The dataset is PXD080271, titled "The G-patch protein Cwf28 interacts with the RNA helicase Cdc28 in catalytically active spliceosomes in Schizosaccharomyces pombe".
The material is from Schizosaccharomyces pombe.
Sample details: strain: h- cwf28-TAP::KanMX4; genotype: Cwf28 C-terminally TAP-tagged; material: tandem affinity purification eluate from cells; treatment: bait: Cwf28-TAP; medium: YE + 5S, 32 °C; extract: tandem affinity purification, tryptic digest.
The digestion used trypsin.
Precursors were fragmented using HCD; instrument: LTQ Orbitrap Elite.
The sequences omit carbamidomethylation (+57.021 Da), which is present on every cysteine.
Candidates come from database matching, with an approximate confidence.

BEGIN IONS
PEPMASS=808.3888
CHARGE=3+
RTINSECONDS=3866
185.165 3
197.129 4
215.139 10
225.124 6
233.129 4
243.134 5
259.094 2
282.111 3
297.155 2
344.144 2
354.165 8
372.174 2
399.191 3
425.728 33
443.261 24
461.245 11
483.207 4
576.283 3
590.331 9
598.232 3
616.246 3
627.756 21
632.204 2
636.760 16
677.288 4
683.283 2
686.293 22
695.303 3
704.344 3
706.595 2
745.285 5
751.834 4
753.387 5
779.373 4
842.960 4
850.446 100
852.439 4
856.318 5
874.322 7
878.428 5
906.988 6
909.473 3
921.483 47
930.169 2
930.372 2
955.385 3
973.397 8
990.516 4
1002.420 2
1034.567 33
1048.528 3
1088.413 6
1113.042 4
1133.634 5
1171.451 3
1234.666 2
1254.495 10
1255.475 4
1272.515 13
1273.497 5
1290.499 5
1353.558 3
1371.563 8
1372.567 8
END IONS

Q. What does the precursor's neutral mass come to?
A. Applying (m/z − 1.00728) × 3 yields 2422.145 Da.

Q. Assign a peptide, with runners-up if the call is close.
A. ELEEDEEVDTTVIAPYFPAQK
Probability correct: 0.99

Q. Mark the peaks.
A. [(215.139, "a2"), (225.124, "b2-H2O"), (243.134, "b2"), (259.094, "int. EE"), (297.155, "int. PAQ"), (344.144, "int. EVD"), (354.165, "b3-H2O"), (372.174, "b3"), (425.728, "y7^2"), (443.261, "y4"), (461.245, "y8^2"), (483.207, "b4-H2O"), (576.283, "int. PYFPA"), (590.331, "y5"), (598.232, "b5-H2O"), (616.246, "b5"), (704.344, "int. PYFPAQ"), (745.285, "b6"), (753.387, "y6"), (850.446, "y7"), (856.318, "b7-H2O"), (874.322, "b7"), (921.483, "y8"), (955.385, "b8-H2O"), (973.397, "b8"), (1034.567, "y9"), (1088.413, "b9"), (1133.634, "y10"), (1171.451, "b10-H2O"), (1234.666, "y11"), (1272.515, "b11-H2O"), (1371.563, "b12-H2O"), (1372.567, "b12-H2O+i")]

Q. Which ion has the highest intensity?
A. m/z 850.446 = y7; the last 7 residues (PYFPAQK), charge 1+.

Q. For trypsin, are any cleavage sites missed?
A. No.

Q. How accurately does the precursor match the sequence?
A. Theoretical m/z = 808.3882, thus error = +0.7 ppm.

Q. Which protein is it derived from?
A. Pre-mRNA-splicing factor brr2 (brr2, Q9UT24), residues 2080 to 2100.